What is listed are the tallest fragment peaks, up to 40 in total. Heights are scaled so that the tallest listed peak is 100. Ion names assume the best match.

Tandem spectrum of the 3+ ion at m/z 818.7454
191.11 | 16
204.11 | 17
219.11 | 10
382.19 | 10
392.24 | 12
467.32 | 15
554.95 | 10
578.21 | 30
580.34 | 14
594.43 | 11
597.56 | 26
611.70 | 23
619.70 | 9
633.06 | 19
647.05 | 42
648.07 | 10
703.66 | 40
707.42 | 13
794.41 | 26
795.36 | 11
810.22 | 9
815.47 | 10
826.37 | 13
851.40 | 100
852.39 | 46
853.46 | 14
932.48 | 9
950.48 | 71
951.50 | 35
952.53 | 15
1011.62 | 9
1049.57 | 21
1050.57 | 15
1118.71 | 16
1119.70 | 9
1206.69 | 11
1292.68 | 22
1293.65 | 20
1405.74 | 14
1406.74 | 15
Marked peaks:
851.40 → y9
950.48 → y10
852.39 → y9 isotope
647.05 → b12++
703.66 → b13++
951.50 → y10 isotope
578.21 → y6
794.41 → y8
1292.68 → b12
1049.57 → y11
1293.65 → b12 isotope
204.11 → y2
1118.71 → y22++
191.11 → a2
1050.57 → y11 isotope
1406.74 → b13 isotope
580.34 → b5-H2O
1405.74 → b13
707.42 → y7
826.37 → b7
392.24 → y4
795.36 → y8 isotope
219.11 → b2
554.95 → b10++
382.19 → b3
619.70 → y19+++
932.48 → y10-H2O
1011.62 → b9
Proposed peptide: AFYESDLKGPIALVVGSEGEGMGK (0.99)
Mods: none
Mass error: -0.2 ppm
Explained intensity: 80%
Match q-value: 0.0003
Taxon: Ruminiclostridium cellulolyticum
Residues the ladder does not order: A1-F2, E4-S5, D6-L7, K8-G9, I11-A12, G19-E20, G21-M22, G23-K24

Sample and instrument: Conditions of this sample: organism: Ruminiclostridium cellulolyticum + Desulfovibrio vulgaris + Methanospirillum hungatei + Methanosaeta concilii; strain: H10 + Hildenborough + JF-1 + GP6; material: cells (quad-culture cell pellet); medium: modified VM medium with 10 g/L cellulose. The proteins underwent trypsin digestion. The fragmentation method was HCD, and the measurements were made on LTQ Orbitrap Elite. Fragment tolerance: 0.5 m/z.